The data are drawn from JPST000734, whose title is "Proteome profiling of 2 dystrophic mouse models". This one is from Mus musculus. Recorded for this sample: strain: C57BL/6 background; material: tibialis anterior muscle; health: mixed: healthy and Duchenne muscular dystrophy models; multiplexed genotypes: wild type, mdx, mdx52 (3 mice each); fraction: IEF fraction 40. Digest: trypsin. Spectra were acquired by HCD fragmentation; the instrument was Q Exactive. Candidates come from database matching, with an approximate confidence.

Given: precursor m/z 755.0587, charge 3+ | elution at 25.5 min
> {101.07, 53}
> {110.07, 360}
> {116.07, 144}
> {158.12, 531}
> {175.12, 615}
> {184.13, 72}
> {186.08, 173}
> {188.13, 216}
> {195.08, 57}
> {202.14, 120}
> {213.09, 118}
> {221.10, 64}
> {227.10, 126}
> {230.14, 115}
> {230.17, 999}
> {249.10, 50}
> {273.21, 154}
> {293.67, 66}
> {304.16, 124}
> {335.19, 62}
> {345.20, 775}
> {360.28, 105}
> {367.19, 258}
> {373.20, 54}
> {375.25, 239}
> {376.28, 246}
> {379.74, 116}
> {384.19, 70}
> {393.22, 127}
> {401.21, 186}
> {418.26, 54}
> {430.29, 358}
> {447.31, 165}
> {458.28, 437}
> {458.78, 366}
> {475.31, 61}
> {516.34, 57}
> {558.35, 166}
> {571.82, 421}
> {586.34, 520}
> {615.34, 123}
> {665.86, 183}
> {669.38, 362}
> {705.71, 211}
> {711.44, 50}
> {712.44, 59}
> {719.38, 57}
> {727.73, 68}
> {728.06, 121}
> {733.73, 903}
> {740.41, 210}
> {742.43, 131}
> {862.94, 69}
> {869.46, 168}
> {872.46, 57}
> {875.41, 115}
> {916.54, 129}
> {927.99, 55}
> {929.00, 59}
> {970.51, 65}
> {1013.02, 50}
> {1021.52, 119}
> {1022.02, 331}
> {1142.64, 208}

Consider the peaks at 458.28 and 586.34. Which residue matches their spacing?
A residue mass of 128.06, that of glutamine (Q), matches the observed gap of 128.06.

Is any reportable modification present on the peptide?
Yes: a TMT 6/10/11-plex tag on the N-terminus, oxidation on M4 and a TMT 6/10/11-plex tag on K13.

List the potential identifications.
* [+229.1629]-DIQM[+15.9949]AETSPEGTK[+229.1629]PER [99%]

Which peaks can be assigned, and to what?
175.12 is y1, 304.16 is y2, 401.21 is y3, 379.74 is y4++, 916.54 is y6, 458.78 is y6++, 1142.64 is y8, 571.82 is y8++, 615.34 is y9++, 665.86 is y10++, 345.20 is b1, 458.28 is b2, 586.34 is b3, 384.19 is y3-NH3, 669.38 is b4-CH4SO, 740.41 is b5-CH4SO, 869.46 is b6-CH4SO, 970.51 is b7-CH4SO, 430.29 is a2, 558.35 is a3, 733.73 is prec-CH4SO+++, 516.34 is internal GTK[+229.1629], 742.43 is internal PEGTK[+229.1629], 101.07 is imm Q, 230.17 is cleaved tag